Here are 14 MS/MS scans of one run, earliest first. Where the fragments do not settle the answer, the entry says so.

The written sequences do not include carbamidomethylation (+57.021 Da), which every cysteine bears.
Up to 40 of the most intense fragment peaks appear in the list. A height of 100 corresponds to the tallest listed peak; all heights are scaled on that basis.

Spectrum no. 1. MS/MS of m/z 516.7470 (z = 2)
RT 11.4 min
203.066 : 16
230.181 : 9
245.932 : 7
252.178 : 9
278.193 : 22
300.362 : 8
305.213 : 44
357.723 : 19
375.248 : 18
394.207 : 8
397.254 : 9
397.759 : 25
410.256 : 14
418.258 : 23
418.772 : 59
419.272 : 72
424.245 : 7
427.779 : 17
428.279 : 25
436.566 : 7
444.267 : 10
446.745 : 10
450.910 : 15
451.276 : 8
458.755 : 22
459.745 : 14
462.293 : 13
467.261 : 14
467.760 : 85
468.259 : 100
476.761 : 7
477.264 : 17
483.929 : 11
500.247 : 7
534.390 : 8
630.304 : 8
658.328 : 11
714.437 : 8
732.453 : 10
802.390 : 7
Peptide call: SDES[+79.9663]PK[+4.0251]PGK[+4.0251]
Estimated probability: 55%
Explained peaks:
* 203.066 = b2
* 305.213 = y3
* 424.245 = y8-98(2+)
* 467.760 = p-98(2+)
* 468.259 = p-98(2+) M+1
* 534.390 = y5
* 630.304 = b6-98
* 732.453 = y7-98

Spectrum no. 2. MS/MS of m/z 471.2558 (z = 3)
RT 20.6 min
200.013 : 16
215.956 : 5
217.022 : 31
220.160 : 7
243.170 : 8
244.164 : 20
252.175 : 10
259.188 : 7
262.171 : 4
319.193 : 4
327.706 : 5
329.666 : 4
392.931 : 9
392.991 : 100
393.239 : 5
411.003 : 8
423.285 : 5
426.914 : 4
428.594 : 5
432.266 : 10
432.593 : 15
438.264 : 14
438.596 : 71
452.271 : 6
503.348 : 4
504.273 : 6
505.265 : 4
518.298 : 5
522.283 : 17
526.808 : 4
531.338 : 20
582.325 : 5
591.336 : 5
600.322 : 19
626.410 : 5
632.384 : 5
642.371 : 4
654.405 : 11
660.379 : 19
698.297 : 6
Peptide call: IR[+6.0201]SS[+79.9663]VEK[+4.0251]ENQK[+4.0251]
Estimated probability: 65%
Other candidates: IR[+6.0201]S[+79.9663]SVEK[+4.0251]ENQK[+4.0251] (prob. 35%)
Protein match: Peptidyl-prolyl cis-trans isomerase G (PPIG, Q13427) | Protein positions: 714-724
Explained peaks for the first candidate:
* 259.188 = b2-17
* 262.171 = y2-17
* 319.193 = y5-17(2+)
* 327.706 = y5(2+)
* 393.239 = y3
* 432.266 = b4-98
* 438.596 = p-98(3+)
* 504.273 = y4-18
* 505.265 = y4-17
* 518.298 = b9-98(2+)
* 522.283 = y4
* 531.338 = b5-98
* 582.325 = b10-98(2+)
* 654.405 = y5
* 660.379 = b6-98

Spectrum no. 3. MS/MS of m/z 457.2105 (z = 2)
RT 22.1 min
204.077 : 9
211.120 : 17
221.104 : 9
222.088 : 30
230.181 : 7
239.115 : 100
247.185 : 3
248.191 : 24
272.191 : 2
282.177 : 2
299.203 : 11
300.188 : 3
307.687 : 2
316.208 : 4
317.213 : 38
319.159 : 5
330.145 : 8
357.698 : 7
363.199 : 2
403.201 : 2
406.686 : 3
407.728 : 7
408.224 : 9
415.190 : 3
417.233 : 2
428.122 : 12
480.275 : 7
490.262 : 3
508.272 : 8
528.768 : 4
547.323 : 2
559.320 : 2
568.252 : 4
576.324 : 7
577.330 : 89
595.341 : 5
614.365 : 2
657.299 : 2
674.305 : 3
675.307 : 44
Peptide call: THPYS[+79.9663]PK[+4.0251]
Estimated probability: 99%
Calculated monoisotopic mass: 912.4044 Da
Explained peaks:
* 211.120 = a2
* 221.104 = b2-18
* 230.181 = y2-18
* 239.115 = b2
* 248.191 = y2
* 317.213 = y3-98
* 357.698 = y6-98(2+)
* 406.686 = y6(2+)
* 408.224 = p-98(2+)
* 415.190 = y3
* 428.122 = int. PYS[+79.9663]
* 480.275 = y4-98
* 568.252 = b5-98
* 577.330 = y5-98
* 657.299 = y5-18
* 675.307 = y5

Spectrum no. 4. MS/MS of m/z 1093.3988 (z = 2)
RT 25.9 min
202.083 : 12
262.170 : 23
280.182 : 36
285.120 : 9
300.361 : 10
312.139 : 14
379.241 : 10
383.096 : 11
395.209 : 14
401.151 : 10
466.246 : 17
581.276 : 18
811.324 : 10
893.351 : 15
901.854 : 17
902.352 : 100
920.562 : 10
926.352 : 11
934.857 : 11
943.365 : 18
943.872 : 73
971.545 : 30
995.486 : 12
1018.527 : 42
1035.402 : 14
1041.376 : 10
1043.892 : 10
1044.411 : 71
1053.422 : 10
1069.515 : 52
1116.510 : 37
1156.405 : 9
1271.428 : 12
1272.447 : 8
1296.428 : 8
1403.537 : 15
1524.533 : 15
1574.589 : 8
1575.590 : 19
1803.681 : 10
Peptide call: SNT[+79.9663]PMGDK[+4.0251]DDDDDDDADEK[+4.0251]
Estimated probability: 98%
Calculated monoisotopic mass: 2184.7766 Da | Protein match: E3 ubiquitin-protein ligase UBR4 (UBR4, Q5T4S7) | Protein positions: 2722-2740
Explained peaks:
* 202.083 = b2
* 262.170 = y2-18
* 280.182 = y2
* 285.120 = b3-98
* 383.096 = b3
* 395.209 = y3
* 401.151 = int. PMGD
* 466.246 = y4
* 581.276 = y5
* 811.324 = y7
* 893.351 = y16-18(2+)
* 902.352 = y16(2+)
* 926.352 = y8
* 943.872 = y17-98(2+)
* 1041.376 = y9
* 1044.411 = p-98(2+)
* 1156.405 = y10
* 1271.428 = y11
* 1403.537 = y12
* 1575.590 = y14
* 1803.681 = y16

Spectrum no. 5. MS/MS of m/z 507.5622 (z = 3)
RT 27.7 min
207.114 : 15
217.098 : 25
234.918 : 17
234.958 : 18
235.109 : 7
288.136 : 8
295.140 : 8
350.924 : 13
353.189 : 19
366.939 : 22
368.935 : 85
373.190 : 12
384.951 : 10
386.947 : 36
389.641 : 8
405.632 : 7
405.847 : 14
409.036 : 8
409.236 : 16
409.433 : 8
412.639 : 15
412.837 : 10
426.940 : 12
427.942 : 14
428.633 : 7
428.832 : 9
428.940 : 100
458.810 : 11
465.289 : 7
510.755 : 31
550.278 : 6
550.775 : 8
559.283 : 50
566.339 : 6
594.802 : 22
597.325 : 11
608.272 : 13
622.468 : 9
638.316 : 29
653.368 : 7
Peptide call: FSAPPSR[+6.0201]S[+79.9663]HDGDR[+6.0201]
Estimated probability: 45%
Other candidates: FSAPPS[+79.9663]R[+6.0201]SHDGDR[+6.0201] (prob. 40%)
Protein match: YLP motif-containing protein 1 (YLPM1, P49750) | Protein positions: 1248-1260
Explained peaks for the first candidate:
* 207.114 = a2
* 217.098 = b2-18
* 235.109 = b2
* 288.136 = b3-18
* 353.189 = y3
* 405.847 = y10(3+)
* 510.755 = y9-98(2+)
* 559.283 = y10-98(2+)
* 594.802 = y11-98(2+)
* 608.272 = y10(2+)
* 638.316 = y12-98(2+)

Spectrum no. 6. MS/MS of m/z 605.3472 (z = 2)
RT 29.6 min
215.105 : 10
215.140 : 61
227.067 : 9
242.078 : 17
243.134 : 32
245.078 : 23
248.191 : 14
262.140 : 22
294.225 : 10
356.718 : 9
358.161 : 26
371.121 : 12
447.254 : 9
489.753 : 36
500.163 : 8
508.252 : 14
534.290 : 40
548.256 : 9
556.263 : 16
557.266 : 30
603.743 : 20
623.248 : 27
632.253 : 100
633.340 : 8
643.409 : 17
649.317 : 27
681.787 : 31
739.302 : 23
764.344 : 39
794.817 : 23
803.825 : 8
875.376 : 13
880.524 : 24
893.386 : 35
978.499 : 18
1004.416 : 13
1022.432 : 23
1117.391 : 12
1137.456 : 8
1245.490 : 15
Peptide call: VK[+4.0251]PAS[+79.9663]PVAQPK[+4.0251]
Estimated probability: 70%
Explained peaks:
* 248.191 = y2
* 356.718 = y7-98(2+)
* 489.753 = y9(2+)
* 643.409 = y6
* 880.524 = y9-98
* 978.499 = y9

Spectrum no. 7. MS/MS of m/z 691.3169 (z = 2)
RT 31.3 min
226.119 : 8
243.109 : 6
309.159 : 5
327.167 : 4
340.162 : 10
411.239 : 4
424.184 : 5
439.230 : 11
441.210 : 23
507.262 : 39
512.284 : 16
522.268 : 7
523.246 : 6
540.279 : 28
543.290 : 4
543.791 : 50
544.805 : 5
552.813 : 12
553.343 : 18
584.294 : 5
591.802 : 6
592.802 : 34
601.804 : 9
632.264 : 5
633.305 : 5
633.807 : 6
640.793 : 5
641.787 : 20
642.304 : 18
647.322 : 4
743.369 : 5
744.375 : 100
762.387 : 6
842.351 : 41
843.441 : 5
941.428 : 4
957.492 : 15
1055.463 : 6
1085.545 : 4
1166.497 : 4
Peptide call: TPQNVPAS[+79.9663]PGGDR[+6.0201]
Estimated probability: 99%
Calculated monoisotopic mass: 1380.6130 Da | Protein match: DNA-binding protein RFX7 (RFX7, Q2KHR2) | Protein positions: 411-423
Explained peaks:
* 226.119 = int. PQ
* 243.109 = int. QN
* 309.159 = b3-18
* 327.167 = b3
* 340.162 = int. PQN
* 424.184 = b4-17
* 439.230 = int. PQNV
* 441.210 = b4
* 507.262 = y5
* 512.284 = a5
* 522.268 = b5-18
* 540.279 = b5
* 591.802 = y12-98(2+)
* 640.793 = y12(2+)
* 647.322 = y7-98
* 744.375 = y8-98
* 842.351 = y8
* 843.441 = y9-98
* 941.428 = y9
* 957.492 = y10-98
* 1055.463 = y10
* 1085.545 = y11-98
* 1166.497 = y11-17

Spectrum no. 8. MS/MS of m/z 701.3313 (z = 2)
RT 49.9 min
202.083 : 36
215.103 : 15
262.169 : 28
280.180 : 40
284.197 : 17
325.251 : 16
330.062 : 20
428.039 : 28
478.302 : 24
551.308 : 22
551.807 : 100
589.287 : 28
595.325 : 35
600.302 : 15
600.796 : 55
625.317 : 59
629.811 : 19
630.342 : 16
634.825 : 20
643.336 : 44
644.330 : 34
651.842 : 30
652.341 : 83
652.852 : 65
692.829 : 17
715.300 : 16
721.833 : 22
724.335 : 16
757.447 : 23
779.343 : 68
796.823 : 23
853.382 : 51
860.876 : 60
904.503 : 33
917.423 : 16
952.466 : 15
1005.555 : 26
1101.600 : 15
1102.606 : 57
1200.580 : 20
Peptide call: NSPTFK[+4.0251]S[+79.9663]FEEK[+4.0251]
Estimated probability: 99%
Calculated monoisotopic mass: 1400.6465 Da | Protein match: Tumor protein D52 (TPD52, P55327) | Protein positions: 170-180
Explained peaks:
* 202.083 = b2
* 262.169 = y2-18
* 280.180 = y2
* 551.807 = y9-98(2+)
* 595.325 = y10-98(2+)
* 600.796 = y9(2+)
* 625.317 = y5-98
* 652.341 = p-98(2+)
* 692.829 = p-17(2+)
* 757.447 = y6-98
* 904.503 = y7-98
* 1005.555 = y8-98
* 1102.606 = y9-98
* 1200.580 = y9

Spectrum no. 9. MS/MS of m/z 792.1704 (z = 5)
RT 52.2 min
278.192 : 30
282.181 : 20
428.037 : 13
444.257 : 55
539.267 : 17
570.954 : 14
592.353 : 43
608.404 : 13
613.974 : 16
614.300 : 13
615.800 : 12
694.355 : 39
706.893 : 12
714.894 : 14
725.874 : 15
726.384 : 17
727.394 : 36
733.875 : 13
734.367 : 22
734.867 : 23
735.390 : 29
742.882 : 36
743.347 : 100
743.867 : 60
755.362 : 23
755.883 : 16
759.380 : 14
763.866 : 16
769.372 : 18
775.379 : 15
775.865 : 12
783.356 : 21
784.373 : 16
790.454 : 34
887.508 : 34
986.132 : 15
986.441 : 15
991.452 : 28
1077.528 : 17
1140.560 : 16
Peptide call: NR[+6.0201]PGLSYHYAHSHLAEEEGEDK[+4.0251]EDS[+79.9663]QPPTPVSQR[+6.0201]
Estimated probability: 25%
Other candidates: NR[+6.0201]PGLS[+79.9663]YHYAHSHLAEEEGEDK[+4.0251]EDSQPPTPVSQR[+6.0201] (prob. 10%); NR[+6.0201]PGLSY[+79.9663]HYAHSHLAEEEGEDK[+4.0251]EDSQPPTPVSQR[+6.0201] (prob. 10%); NR[+6.0201]PGLSYHYAHS[+79.9663]HLAEEEGEDK[+4.0251]EDSQPPTPVSQR[+6.0201] (prob. 5%)
Explained peaks for the first candidate:
* 444.257 = y8(2+)
* 539.267 = b9-17(2+)
* 570.954 = b15(3+)
* 592.353 = y5
* 613.974 = b16(3+)
* 755.362 = b13-17(2+)
* 790.454 = y7
* 887.508 = y8
* 986.441 = y17-17(2+)
* 1077.528 = b9-17

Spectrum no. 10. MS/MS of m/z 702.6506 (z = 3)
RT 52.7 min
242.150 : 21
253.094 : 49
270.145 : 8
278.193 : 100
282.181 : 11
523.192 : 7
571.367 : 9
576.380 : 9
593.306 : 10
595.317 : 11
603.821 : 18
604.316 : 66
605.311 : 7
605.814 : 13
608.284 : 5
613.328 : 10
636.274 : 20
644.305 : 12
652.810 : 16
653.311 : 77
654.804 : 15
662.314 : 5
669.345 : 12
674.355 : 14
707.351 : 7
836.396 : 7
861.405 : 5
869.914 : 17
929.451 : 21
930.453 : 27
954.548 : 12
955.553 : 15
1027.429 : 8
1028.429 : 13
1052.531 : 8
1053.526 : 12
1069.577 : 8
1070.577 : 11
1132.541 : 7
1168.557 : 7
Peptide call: S[+79.9663]SLPLDHGSPAQENPESEK[+4.0251]
Estimated probability: 60%
Other candidates: SS[+79.9663]LPLDHGSPAQENPESEK[+4.0251] (prob. 20%); SSLPLDHGS[+79.9663]PAQENPESEK[+4.0251] (prob. 5%)
Protein match: DENN domain-containing protein 4C (DENND4C, Q5VZ89) | Protein positions: 1277-1295
Explained peaks for the first candidate:
* 270.145 = b3-98
* 593.306 = y5
* 707.351 = y6
* 836.396 = y7
* 861.405 = y16-17(2+)
* 869.914 = y16(2+)
* 1132.541 = y10

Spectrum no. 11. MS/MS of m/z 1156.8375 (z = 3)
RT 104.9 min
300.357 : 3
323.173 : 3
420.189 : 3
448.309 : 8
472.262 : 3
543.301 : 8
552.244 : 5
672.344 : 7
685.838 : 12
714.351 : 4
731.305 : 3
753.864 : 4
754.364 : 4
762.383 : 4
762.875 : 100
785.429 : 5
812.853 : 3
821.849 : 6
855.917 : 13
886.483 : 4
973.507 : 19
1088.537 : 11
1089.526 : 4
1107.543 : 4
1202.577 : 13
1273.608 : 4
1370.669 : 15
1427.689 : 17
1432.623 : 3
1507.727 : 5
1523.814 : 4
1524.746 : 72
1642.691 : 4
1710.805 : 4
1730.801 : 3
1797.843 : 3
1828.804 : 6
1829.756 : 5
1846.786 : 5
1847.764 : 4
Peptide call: S[+79.9663]PTTS[+79.9663]PIYHNGQDLSWPGPANDSTLEAQYR[+6.0201]
Estimated probability: 55%
Other candidates: SPTT[+79.9663]S[+79.9663]PIYHNGQDLSWPGPANDSTLEAQYR[+6.0201] (prob. 5%); SPT[+79.9663]TS[+79.9663]PIYHNGQDLSWPGPANDSTLEAQYR[+6.0201] (prob. 5%); S[+79.9663]PTT[+79.9663]SPIYHNGQDLSWPGPANDSTLEAQYR[+6.0201] (prob. 5%)
Explained peaks for the first candidate:
* 323.173 = int. PGPA
* 472.262 = y3
* 543.301 = y4
* 552.244 = int. PGPAND
* 672.344 = y5
* 685.838 = y12(2+)
* 714.351 = y13(2+)
* 753.864 = y14-18(2+)
* 754.364 = y14-17(2+)
* 762.875 = y14(2+)
* 785.429 = y6
* 855.917 = y15(2+)
* 886.483 = y7
* 973.507 = y8
* 1088.537 = y9
* 1202.577 = y10
* 1273.608 = y11
* 1370.669 = y12
* 1427.689 = y13
* 1507.727 = y14-17
* 1524.746 = y14
* 1710.805 = y15
* 1797.843 = y16
* 1846.786 = b16-98

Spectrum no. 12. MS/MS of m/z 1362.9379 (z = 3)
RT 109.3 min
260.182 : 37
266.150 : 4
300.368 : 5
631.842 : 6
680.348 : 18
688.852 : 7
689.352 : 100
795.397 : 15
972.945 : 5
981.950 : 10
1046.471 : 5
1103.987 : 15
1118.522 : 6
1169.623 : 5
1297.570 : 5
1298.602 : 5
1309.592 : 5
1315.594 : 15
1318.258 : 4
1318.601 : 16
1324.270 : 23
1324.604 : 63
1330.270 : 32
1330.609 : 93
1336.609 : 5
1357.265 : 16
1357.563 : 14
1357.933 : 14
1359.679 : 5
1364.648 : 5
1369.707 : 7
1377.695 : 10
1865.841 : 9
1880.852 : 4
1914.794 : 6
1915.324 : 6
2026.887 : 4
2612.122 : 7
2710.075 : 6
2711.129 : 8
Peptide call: R[+6.0201]PWR[+6.0201]PEEAVEDPDEEDEDNTS[+79.9663]EAENGFSLEEVLR[+6.0201]
Estimated probability: 65%
Other candidates: R[+6.0201]PWR[+6.0201]PEEAVEDPDEEDEDNT[+79.9663]SEAENGFSLEEVLR[+6.0201] (prob. 25%)
Protein match: CCAAT/enhancer-binding protein zeta (CEBPZ, Q03701) | Protein positions: 14-47
Explained peaks for the first candidate:
* 260.182 = b2
* 631.842 = b10(2+)
* 680.348 = b11-18(2+)
* 689.352 = b11(2+)
* 795.397 = b13(2+)
* 972.945 = b16-18(2+)
* 981.950 = b16(2+)
* 1046.471 = b17(2+)
* 1103.987 = b18(2+)
* 1169.623 = y10
* 1330.270 = p-98(3+)
* 1330.609 = p-98(3+) M+1
* 1357.265 = p-17(3+)
* 1359.679 = b11-18
* 1369.707 = y12
* 1377.695 = b11
* 1880.852 = y16
* 2612.122 = y23-98
* 2710.075 = y23

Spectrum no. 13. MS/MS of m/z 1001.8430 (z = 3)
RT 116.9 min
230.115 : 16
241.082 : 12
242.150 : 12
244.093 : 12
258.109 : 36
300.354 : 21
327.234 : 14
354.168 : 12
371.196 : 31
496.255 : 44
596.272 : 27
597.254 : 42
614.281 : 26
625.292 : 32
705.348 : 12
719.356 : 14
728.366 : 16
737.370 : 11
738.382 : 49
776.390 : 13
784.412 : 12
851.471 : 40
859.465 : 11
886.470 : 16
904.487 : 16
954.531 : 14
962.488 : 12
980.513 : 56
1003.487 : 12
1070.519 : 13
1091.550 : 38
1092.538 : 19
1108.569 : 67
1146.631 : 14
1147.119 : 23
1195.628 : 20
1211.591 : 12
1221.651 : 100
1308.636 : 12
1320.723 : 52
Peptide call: QELNEPPK[+4.0251]QSTS[+79.9663]FLVLQEILESEEK[+4.0251]
Estimated probability: 45%
Other candidates: QELNEPPK[+4.0251]QS[+79.9663]TSFLVLQEILESEEK[+4.0251] (prob. 30%); QELNEPPK[+4.0251]QST[+79.9663]SFLVLQEILESEEK[+4.0251] (prob. 15%)
Protein match: PDZ and LIM domain protein 1 (PDLIM1, O00151) | Protein positions: 204-228
Explained peaks for the first candidate:
* 230.115 = a2
* 241.082 = b2-17
* 242.150 = int. LQ
* 244.093 = int. NE
* 258.109 = b2
* 327.234 = int. PPK[+4.0251]
* 354.168 = b3-17
* 371.196 = b3
* 496.255 = y4
* 596.272 = b5-18
* 597.254 = b5-17
* 614.281 = b5
* 625.292 = y5
* 738.382 = y6
* 851.471 = y7
* 962.488 = y8-18
* 980.513 = y8
* 1091.550 = y9-17
* 1108.569 = y9
* 1146.631 = y20-98(2+)
* 1195.628 = y20(2+)
* 1221.651 = y10
* 1308.636 = y22-17(2+)
* 1320.723 = y11

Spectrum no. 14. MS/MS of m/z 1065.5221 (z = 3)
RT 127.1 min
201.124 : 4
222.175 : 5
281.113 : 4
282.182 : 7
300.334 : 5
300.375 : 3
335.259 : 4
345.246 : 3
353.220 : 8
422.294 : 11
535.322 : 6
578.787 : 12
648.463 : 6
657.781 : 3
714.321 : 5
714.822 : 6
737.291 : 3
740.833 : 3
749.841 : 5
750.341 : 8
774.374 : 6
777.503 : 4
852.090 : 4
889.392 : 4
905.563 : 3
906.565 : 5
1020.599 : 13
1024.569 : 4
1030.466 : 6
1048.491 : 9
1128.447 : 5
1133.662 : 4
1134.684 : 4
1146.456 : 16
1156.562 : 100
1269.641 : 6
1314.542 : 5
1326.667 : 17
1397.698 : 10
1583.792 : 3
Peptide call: S[+79.9663]FASQSM[+15.9949]PTIPALALSVAGIPGLDEANTSPR
Estimated probability: 50%
Other candidates: SFASQS[+79.9663]M[+15.9949]PTIPALALSVAGIPGLDEANTSPR (prob. 20%); SFAS[+79.9663]QSM[+15.9949]PTIPALALSVAGIPGLDEANTSPR (prob. 15%)
Protein match: Dedicator of cytokinesis protein 2 (DOCK2, Q92608) | Protein positions: 1752-1782
Explained peaks for the first candidate:
* 201.124 = int. LS
* 282.182 = int. IPA
* 353.220 = int. PALA
* 578.787 = y11(2+)
* 737.291 = b7-98
* 774.374 = y7
* 889.392 = y8
* 1048.491 = b10-98
* 1128.447 = b10-18
* 1146.456 = b10
* 1156.562 = y11
* 1269.641 = y12
* 1314.542 = b12
* 1326.667 = y13
* 1397.698 = y14
* 1583.792 = y16

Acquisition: Sample organism: Homo sapiens. Sample details: strain: Jurkat (CD22BBz CAR clone) co-incubated with NALM6; material: cells; time: 15 min co-incubation; extract: phosphopeptides (TiO2 and Fe-NTA enrichment); fraction: high pH fraction 11. Proteolysis: trypsin. Instrument: Q Exactive HF-X; fragmentation: HCD.